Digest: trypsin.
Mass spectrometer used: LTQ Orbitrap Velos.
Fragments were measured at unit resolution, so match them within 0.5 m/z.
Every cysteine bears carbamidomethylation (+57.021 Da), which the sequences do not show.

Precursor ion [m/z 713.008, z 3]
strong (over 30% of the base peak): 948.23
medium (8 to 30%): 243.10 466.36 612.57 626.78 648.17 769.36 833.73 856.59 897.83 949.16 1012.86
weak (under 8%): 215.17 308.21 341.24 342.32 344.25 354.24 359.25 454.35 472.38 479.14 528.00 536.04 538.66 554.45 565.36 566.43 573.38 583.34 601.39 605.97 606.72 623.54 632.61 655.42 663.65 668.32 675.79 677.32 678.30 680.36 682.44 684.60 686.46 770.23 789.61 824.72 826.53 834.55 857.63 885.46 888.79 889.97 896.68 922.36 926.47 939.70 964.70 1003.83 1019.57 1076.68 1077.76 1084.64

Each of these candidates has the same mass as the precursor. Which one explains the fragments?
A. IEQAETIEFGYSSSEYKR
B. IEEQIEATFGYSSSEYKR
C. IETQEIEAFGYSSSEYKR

Answer: C

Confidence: very high, 99%
What each peak is:
y16^2 948.23
y6 or y13^2 769.36
y14^2 833.73
y15^2 897.83
y17^2 1012.86
b2 243.10
y11^2 648.17
y7 856.59
y10^2 612.57
y3 466.36
a2 215.17
y5 682.44
b5 601.39
y9 1076.68
b4-18 454.35
y7 iso1 857.63
b4 472.38
b3 344.25
b5-18 583.34
y9 iso1 1077.76
y8 1019.57